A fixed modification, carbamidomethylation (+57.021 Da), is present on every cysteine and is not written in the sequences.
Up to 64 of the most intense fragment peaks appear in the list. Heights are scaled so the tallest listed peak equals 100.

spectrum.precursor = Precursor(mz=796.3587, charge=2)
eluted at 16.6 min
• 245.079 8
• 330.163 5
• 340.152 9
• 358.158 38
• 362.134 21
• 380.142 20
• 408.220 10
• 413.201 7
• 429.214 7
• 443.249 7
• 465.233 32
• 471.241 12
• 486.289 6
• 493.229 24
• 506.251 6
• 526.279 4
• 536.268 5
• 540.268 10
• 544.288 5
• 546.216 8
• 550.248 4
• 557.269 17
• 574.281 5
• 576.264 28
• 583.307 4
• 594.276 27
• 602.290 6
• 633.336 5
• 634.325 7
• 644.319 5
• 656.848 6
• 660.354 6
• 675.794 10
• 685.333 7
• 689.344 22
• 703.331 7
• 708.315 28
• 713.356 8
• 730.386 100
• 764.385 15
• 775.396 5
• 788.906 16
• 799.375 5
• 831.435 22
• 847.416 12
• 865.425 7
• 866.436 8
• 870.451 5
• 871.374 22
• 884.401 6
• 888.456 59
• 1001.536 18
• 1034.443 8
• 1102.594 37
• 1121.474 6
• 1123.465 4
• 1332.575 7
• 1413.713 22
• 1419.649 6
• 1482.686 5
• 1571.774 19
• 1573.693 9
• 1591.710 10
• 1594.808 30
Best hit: EDLLSYYSDTGSNK
Estimated probability: 99%
Modifications: none
Molecular formula: C68H102N16O28
Share of listed intensity explained: 20%
Bond coverage: 7 of 13
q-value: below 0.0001
From protein: Protein EFR3 (EFR3, Q03653)
Position in protein: 534-547
Taxon: Saccharomyces cerevisiae
Precursor neutral mass: 1590.703 Da
Order not shown by the fragments: E1-D2, S8-D9, T10-K14
Ions assigned: 506.25 [y5], 708.32 [y7], 871.37 [y8], 1034.44 [y9], 1121.47 [y10], 245.08 [b2], 358.16 [b3], 471.24 [b4], 884.40 [b7], 340.15 [b3-H2O], 540.27 [b5-H2O], 703.33 [b6-H2O], 330.16 [a3], 443.25 [a4], 1591.71 [prec]

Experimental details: The sample was prepared from Saccharomyces cerevisiae. Sample conditions: strain: BY4741; material: isolated vacuoles; genotype: wild type; time: stationary phase. Digestion protease: trypsin. Mass spectrometer: timsTOF Pro.